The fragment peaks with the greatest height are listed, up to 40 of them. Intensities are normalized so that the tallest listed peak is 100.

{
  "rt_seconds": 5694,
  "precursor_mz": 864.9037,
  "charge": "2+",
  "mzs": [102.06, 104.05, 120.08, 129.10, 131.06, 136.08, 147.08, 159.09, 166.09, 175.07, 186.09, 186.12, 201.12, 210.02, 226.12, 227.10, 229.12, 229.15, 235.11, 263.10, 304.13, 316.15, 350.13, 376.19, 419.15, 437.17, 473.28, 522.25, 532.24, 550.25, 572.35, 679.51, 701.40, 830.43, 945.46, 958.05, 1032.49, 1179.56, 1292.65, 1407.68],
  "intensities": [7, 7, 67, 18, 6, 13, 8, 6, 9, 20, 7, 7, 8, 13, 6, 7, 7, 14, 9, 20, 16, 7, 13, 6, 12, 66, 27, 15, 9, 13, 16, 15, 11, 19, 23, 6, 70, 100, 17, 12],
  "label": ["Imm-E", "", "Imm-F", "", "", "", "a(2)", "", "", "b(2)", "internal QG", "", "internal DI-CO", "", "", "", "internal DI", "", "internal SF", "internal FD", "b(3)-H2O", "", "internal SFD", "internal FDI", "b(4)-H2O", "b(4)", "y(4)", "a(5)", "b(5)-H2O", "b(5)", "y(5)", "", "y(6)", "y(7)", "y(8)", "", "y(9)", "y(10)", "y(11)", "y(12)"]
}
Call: SSFDIFSDEEVRQGL, 99%
PTMs: none
Backbone bonds with an ion: 10 of 14
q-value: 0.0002

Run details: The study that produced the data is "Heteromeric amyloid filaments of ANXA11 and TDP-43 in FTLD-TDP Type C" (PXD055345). This sample is of Homo sapiens origin. Sample conditions: material: prefrontal cortex, sarkosyl-insoluble filament extract; clinical group: FTLD-TDP type C; extract: sarkosyl-insoluble, chymotrypsin digest; fraction: 2. Proteolysis: chymotrypsin. Instrument used: Q Exactive Plus. Fragmentation used: HCD.